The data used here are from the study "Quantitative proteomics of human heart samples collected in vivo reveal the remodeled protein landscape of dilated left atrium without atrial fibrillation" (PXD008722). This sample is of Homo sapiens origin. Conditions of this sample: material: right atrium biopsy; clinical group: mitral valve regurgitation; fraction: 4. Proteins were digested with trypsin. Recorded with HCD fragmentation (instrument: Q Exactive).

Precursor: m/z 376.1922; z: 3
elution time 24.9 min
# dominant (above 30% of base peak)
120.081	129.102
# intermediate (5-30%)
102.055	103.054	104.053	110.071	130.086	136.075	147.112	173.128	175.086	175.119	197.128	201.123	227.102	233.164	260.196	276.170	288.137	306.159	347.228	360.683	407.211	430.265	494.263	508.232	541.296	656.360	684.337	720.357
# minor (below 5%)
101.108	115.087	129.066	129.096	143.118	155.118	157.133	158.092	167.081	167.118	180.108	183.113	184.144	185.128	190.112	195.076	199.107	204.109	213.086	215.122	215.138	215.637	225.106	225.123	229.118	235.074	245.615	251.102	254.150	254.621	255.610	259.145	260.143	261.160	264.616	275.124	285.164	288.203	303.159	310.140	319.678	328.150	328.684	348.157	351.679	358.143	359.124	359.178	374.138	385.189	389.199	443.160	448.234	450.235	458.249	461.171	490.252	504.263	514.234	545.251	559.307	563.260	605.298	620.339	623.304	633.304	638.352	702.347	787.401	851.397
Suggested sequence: FKMPEM(ox)SIK
Certainty: 0.99
Alternative assignments: none in contention
PTMs: oxidation on M6; Monoisotopic mass: 1125.5562 Da; Precursor mass error: -1.3 ppm; Intensity explained: 63%; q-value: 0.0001; Taxon: Homo sapiens; Measured neutral mass: 1125.555 Da
Matched peaks:
m/z 101.108: imm K
m/z 102.055: imm E
m/z 104.053: imm M
m/z 120.081: imm F
m/z 129.102: y1-H2O
m/z 130.086: y1-NH3
m/z 147.112: y1
m/z 204.109: b3²⁺
m/z 259.145: b2-NH3
m/z 260.196: y2
m/z 276.170: b2
m/z 328.684: y6-CH4SO²⁺
m/z 347.228: y3
m/z 348.157: internal M(ox)SI
m/z 351.679: y6-H2O²⁺
m/z 358.143: internal MPE
m/z 360.683: y6²⁺
m/z 374.138: internal PEM(ox)
m/z 389.199: b3-H2O
m/z 407.211: b3
m/z 430.265: y4-CH4SO
m/z 458.249: y8-CH4SO²⁺
m/z 461.171: internal PEM(ox)S
m/z 490.252: y8²⁺
m/z 494.263: y4
m/z 504.263: b4
m/z 559.307: y5-CH4SO
m/z 605.298: y5-H2O
m/z 623.304: y5
m/z 633.304: b5
m/z 656.360: y6-CH4SO
m/z 702.347: y6-H2O
m/z 720.357: y6
m/z 787.401: y7-CH4SO
m/z 851.397: y7